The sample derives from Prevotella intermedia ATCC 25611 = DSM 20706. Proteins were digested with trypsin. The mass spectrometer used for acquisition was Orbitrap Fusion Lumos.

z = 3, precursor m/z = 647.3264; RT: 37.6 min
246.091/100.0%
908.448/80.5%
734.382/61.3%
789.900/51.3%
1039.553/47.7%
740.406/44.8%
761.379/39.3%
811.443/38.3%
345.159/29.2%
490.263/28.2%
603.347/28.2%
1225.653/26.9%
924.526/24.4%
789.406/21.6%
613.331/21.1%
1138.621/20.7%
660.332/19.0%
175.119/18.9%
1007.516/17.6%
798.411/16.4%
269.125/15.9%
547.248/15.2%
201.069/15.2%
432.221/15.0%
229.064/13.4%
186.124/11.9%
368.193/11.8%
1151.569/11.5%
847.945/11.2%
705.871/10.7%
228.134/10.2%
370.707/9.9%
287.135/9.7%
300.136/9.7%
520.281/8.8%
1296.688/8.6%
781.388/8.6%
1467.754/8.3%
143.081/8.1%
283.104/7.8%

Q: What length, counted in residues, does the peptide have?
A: 18 residues long.

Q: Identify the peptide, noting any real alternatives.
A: MNVQGNASVDLAHLTVDR
Confidence in the match: 99%
Other candidates: none found

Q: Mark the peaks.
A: 175.119 is y1 | 228.134 is int(VQ) | 229.064 is b2-17 | 246.091 is b2 | 345.159 is b3 | 370.707 is y6^2 | 490.263 is y4 | 520.281 is y9^2 | 603.347 is y5 | 613.331 is y11^2 | 705.871 is y13^2 | 734.382 is y14^2 | 740.406 is y6 | 789.406 is y15-18^2 | 789.900 is y15-17^2 | 798.411 is y15^2 | 811.443 is y7 | 847.945 is y16^2 | 924.526 is y8 | 1039.553 is y9 | 1138.621 is y10 | 1225.653 is y11 | 1296.688 is y12 | 1467.754 is y14

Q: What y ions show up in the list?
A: y1, y4, y5, y6, y7, y8, y9, y10, y11, y12, y13, y14, y15 and y16.